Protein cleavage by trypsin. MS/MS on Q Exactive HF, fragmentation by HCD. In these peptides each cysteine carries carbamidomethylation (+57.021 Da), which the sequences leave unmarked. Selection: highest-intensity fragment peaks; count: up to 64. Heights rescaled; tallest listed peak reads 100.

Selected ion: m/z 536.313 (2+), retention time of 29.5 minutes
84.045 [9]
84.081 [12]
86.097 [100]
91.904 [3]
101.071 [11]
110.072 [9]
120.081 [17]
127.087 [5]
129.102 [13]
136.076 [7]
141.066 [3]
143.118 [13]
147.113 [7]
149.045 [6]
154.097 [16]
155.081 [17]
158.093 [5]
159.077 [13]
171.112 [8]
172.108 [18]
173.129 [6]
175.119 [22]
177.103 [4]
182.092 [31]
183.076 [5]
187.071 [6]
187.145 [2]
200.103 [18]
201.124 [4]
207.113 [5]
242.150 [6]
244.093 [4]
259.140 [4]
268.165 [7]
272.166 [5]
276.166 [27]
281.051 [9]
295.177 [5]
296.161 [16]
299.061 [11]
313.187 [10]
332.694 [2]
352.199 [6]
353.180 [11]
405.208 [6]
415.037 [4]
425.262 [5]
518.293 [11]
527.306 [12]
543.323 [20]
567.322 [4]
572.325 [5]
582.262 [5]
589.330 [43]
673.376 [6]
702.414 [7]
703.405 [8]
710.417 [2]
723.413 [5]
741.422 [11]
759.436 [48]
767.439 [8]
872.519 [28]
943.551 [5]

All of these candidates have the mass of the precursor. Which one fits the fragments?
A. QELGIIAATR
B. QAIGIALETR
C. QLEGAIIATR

B
Series b and y, matched ions: 3 for A, 11 for B and 4 for C.

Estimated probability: 99%
Fragment ions: 84.05 is Imm-E-H2O, 86.10 is Imm-L/I, 101.07 is a1, 143.12 is IG-CO internal, 158.09 is y1-NH3, 171.11 is IG internal, 172.11 is a2, 175.12 is y1, 182.09 is b2-H2O, 183.08 is b2-NH3, 200.10 is b2, 242.15 is AIG internal, 259.14 is y2-NH3, 276.17 is y2, 295.18 is b3-H2O, 296.16 is b3-NH3, 313.19 is b3, 352.20 is b4-H2O, 353.18 is b4-NH3, 405.21 is y3, 518.29 is y4, 527.31 is prec-H2O²⁺, 589.33 is y5, 702.41 is y6, 741.42 is y7-H2O, 759.44 is y7, 872.52 is y8, 943.55 is y9